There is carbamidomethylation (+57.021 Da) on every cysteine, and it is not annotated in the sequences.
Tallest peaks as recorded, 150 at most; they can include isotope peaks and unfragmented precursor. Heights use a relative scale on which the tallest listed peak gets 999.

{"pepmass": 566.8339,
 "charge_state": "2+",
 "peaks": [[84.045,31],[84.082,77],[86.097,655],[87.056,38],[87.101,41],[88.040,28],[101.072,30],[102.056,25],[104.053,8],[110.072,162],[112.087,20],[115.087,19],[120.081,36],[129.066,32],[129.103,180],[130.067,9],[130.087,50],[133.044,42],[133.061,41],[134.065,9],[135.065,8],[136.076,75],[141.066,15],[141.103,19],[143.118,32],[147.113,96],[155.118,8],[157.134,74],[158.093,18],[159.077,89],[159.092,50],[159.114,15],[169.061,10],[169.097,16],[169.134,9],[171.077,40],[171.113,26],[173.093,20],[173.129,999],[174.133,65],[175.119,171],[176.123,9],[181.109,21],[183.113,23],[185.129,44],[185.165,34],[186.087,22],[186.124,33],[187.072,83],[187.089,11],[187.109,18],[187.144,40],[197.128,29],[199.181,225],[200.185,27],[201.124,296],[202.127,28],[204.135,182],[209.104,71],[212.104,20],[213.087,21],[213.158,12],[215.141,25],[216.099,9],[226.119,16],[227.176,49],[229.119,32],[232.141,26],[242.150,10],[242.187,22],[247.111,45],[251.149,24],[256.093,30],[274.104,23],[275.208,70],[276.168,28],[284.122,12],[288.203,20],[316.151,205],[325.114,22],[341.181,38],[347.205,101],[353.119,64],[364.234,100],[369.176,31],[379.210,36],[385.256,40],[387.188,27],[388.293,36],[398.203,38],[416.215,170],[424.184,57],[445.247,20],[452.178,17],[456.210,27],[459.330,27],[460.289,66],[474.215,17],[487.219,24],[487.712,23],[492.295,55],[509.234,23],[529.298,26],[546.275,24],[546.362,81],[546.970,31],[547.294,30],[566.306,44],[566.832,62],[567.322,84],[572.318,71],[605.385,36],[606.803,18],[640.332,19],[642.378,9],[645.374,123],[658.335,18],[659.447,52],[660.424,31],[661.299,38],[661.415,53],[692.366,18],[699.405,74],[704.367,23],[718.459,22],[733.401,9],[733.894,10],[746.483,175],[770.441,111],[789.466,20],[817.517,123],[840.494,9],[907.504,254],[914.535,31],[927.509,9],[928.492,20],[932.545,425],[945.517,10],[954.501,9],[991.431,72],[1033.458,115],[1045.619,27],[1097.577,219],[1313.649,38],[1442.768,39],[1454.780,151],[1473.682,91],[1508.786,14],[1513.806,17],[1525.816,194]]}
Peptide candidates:
1. SLDASLSALKK [99%]
Modified residues: none | Calculated mass: 1131.6499 Da | Mass error: +2.9 ppm | Share of listed intensity explained: 46% | Cleavages seen: 10 of 10 | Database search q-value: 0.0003 | Protein's organism: Sordaria macrospora | Measured neutral mass: 1131.653 Da
Fragment matches: 84.08 (immonium K-NH3), 86.10 (immonium L/I), 87.10 (immonium L/I iso1), 88.04 (immonium D), 129.10 (y1-H2O), 130.09 (y1-NH3), 141.07 (int(AS-H2O)), 147.11 (y1), 157.13 (int(AL-CO)), 159.08 (int(AS)), 173.13 (a2), 174.13 (a2 iso1), 183.11 (b2-H2O), 185.13 (int(AL)), 187.07 (int(DA)), 201.12 (b2), 202.13 (b2 iso1), 229.12 (int(LD)), 242.19 (int(LK)), 256.09 (int(DAS-H2O)), 274.10 (int(DAS)), 275.21 (y2), 316.15 (b3), 369.18 (b4-H2O), 387.19 (b4), 388.29 (y3), 456.21 (b5-H2O), 459.33 (y4), 546.36 (y5), 566.83 (p++), 659.45 (y6), 746.48 (y7), 817.52 (y8), 914.54 (y9-H2O), 932.55 (y9), 1045.62 (y10)

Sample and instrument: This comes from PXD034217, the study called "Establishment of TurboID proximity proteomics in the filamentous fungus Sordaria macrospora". The sample was prepared from Sordaria macrospora. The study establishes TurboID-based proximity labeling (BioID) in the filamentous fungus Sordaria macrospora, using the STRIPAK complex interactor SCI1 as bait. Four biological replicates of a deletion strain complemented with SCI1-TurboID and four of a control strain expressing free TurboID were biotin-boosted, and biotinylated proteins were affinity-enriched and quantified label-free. Recorded for this sample: material: mycelium; medium: Sordaria Westergaard's medium with 50 nM biotin and 40 mg/L arginine; time: 4 days growth; treatment: biotin boost 10 µM, 30 min; extract: biotin affinity purification (Strep-Tactin). The protease here was trypsin. Instrument for these spectra: Q Exactive HF. Fragments with a clear isotope pattern were recalculated as singly charged ions.